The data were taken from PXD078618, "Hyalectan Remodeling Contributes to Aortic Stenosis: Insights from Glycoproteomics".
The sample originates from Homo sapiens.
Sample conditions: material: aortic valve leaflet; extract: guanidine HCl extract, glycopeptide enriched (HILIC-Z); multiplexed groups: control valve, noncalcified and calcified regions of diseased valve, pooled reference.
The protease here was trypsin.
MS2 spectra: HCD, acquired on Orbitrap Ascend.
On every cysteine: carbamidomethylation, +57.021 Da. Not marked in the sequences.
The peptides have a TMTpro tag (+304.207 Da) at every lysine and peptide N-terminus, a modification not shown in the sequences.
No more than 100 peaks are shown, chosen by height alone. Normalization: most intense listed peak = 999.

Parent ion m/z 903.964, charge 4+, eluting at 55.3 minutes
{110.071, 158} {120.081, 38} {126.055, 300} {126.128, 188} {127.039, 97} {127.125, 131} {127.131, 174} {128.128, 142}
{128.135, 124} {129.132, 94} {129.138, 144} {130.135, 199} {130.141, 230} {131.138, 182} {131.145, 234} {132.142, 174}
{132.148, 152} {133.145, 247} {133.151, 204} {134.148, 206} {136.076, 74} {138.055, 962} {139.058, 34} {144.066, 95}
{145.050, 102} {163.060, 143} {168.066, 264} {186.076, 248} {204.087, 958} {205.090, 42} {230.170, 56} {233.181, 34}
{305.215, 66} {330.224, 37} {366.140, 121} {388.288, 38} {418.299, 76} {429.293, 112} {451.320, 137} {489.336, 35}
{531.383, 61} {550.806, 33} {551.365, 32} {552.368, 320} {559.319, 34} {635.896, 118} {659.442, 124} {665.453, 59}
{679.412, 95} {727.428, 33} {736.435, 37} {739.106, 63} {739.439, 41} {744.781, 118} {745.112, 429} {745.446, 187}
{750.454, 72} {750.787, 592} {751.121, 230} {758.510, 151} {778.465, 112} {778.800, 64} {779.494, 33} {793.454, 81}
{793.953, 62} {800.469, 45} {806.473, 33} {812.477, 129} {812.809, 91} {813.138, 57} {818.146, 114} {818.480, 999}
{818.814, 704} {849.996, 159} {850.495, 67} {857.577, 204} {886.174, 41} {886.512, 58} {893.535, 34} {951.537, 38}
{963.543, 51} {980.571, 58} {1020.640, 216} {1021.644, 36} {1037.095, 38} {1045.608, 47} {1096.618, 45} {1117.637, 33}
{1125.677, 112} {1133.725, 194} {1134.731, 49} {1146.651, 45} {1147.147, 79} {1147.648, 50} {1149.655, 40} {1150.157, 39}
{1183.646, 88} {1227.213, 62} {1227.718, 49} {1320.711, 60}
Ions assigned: 451.320 y1, 552.368 y2, 665.453 y3, 779.494 y4, 893.535 y5, 980.571 y6, 1117.637 y7, 559.319 y7^2+, 418.299 b1, 531.383 b2, 659.442 b3, 758.510 b4, 857.577 b5, 1020.640 b6, 1133.725 b7, 635.896 b8^2+, 679.412 b9^2+, 736.435 b10^2+, 793.454 b11^2+, 849.996 b12^2+, 963.543 y6-17, 550.806 y7-17^2+, 727.428 b10-18^2+, 138.055 HexNAc fragment oxonium, 144.066 HexNAc fragment oxonium, 168.066 HexNAc-2H2O oxonium, 186.076 HexNAc-H2O oxonium, 204.087 HexNAc oxonium, 366.140 HexHexNAc oxonium, 750.787 Y0^3+, 818.480 Y1^3+, 886.174 Y2^3+, 1125.677 Y0^2+, 1227.213 Y1^2+, 110.071 Imm-H, 136.076 Imm-Y, 305.215 whole tag, 126.128 reporter ion, 127.125 reporter ion, 127.131 reporter ion, 128.128 reporter ion, 128.135 reporter ion, 129.132 reporter ion, 129.138 reporter ion, 130.135 reporter ion, 130.141 reporter ion, 131.138 reporter ion, 131.145 reporter ion, 132.142 reporter ion, 132.148 reporter ion, 133.145 reporter ion, 133.151 reporter ion, 134.148 reporter ion, 139.058 HexNAc fragment oxonium iso1, 205.090 HexNAc oxonium iso1, 751.121 Y0^3+ iso1, 793.953 b11^2+ iso1, 818.814 Y1^3+ iso1, 850.495 b12^2+ iso1, 886.512 Y2^3+ iso1, 1021.644 b6 iso1, 1134.731 b7 iso1, 1227.718 Y1^2+ iso1
Sequences that fit: {"LLQVVYLHSNN(HexNAc2Hex5Fuc1)ITK": "good, 90%"}
Mods: an N-glycan of composition HexNAc2Hex5Fuc1 on N11
Elemental formula: C143[13C]14H260N24[15N]4O66
Intensity explained: 78%
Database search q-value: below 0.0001
Source protein: Biglycan (BGN, P21810)
Residues: 301-314
Protein's organism: Homo sapiens
Neutral mass: 3611.827 Da